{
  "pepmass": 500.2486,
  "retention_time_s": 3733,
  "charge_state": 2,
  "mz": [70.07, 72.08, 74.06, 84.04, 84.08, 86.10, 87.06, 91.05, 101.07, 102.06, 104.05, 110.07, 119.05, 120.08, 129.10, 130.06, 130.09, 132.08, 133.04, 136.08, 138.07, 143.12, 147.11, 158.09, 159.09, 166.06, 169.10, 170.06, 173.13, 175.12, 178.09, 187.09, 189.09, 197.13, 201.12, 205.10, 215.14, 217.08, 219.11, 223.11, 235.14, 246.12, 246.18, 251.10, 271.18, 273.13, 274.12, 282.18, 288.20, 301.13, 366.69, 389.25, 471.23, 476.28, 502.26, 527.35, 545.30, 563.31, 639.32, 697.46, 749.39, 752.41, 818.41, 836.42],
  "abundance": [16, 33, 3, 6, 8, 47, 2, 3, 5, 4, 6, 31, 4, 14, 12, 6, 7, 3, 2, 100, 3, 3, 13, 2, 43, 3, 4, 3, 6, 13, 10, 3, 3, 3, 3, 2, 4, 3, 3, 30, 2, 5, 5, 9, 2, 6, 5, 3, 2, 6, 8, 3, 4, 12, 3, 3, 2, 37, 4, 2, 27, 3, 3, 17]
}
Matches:
1) YSWSSTLR [very high]
Chemical formula: C45H66N12O14 | Error: +0.5 ppm | Precursor neutral mass: 998.483 Da
Assigned peaks: [(136.08, "imm. Y"), (86.10, "imm. L/I"), (159.09, "imm. W"), (563.31, "y5+"), (223.11, "a2+"), (749.39, "y6+"), (836.42, "y7+"), (175.12, "y1+"), (476.28, "y4+"), (251.10, "b2+"), (366.69, "y6-NH3++"), (246.12, "int. SW-CO"), (274.12, "int. SW"), (215.14, "int. TL"), (189.09, "int. ST"), (818.41, "y7-H2O+"), (389.25, "y3+"), (197.13, "int. TL-H2O"), (74.06, "imm. T"), (158.09, "y1-NH3+"), (288.20, "y2+"), (271.18, "y2-NH3+"), (545.30, "y5-H2O+")]
Further peaks fit a co-eluting peptide: HYGIPAIVK (2+, m/z 499.30): y1+ 147.11, y2+ 246.18, b2+ 301.13, b4+ 471.23, y5+ 527.35, b6+ 639.32, y7+ 697.46, b7+ 752.41

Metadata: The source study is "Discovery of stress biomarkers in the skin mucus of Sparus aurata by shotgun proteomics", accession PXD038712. Sample organism: Sparus aurata. Digestion enzyme: trypsin. Mass spectrometer: Q Exactive.